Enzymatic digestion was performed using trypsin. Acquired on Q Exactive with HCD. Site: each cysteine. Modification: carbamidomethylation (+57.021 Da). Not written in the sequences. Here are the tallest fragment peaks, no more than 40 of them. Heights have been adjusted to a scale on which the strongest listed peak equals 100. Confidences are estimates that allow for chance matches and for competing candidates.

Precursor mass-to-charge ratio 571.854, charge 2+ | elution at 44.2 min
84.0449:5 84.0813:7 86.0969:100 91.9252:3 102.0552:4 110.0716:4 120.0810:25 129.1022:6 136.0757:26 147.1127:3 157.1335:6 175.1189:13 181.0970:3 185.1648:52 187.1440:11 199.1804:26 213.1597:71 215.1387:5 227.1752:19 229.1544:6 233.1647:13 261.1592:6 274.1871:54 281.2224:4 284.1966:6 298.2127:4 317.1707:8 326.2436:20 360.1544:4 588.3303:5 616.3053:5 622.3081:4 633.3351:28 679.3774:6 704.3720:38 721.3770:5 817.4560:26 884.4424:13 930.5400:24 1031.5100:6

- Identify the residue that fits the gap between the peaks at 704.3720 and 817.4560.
  Observed 113.0840, residue mass 113.0841, matched to leucine or isoleucine (L/I).

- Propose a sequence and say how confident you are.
    VLLIAPFDVR (high, 99%)

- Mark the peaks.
  Imm-L/I: 86.0969
b_2: 213.1597
y_2: 274.1871
a_2: 185.1648
y_6: 704.3720
y_5: 633.3351
y_7: 817.4560
LL-CO internal: 199.1804
Imm-F: 120.0810
y_8: 930.5400
b_3: 326.2436
LL internal: 227.1752
y_1: 175.1189
y_5^2: 317.1707
y_5-NH3: 616.3053
PFD internal: 360.1544
LIA internal: 298.2127
Likely also present: IFYVNWFR, charge 2, m/z 572.80; its peaks: b_2 261.1592, y_4 622.3081, y_5 721.3770, y_6 884.4424, y_7 1031.5100